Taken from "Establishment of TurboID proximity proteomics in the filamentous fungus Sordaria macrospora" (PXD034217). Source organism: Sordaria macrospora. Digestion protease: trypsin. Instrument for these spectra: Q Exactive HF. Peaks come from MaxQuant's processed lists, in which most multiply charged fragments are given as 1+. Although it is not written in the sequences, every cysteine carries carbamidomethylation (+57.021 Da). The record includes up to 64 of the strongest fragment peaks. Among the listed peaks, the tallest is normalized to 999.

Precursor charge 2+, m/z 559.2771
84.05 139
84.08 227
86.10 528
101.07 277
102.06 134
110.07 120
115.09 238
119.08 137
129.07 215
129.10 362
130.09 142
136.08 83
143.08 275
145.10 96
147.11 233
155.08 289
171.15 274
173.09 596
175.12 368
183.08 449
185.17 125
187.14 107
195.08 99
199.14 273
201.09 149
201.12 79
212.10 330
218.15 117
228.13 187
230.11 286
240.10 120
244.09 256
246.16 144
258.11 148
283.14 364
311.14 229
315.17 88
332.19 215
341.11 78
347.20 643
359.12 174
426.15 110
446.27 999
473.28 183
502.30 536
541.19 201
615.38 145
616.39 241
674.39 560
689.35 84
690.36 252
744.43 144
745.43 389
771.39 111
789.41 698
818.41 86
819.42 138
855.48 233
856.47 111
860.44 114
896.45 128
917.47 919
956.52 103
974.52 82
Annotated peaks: 175.12: y1, 246.16: y2, 347.20: y3, 446.27: y4, 674.39: y6, 789.41: y7, 860.44: y8, 917.47: y9, 201.09: b2, 258.11: b3, 771.39: y7-18, 183.08: b2-18, 240.10: b3-18, 311.14: b4-18, 541.19: b6-18, 102.06: a1, 173.09: a2, 230.11: a3, 101.07: int(AG-28), 129.07: int(AG), 201.12: int(VT), 244.09: int(GAD), 84.05: imm. E-18, 86.10: imm. L/I
Peptide call: EAGADDIVTAR
Reliability: firm, 99%
Modified residues: none; Chemical formula: C45H76N14O19; Calculated mass: 1116.5411 Da; Backbone bonds with an ion: 8 of 10; Species: Sordaria macrospora; Order not fixed by the main ion series: E1-A2, D6-I7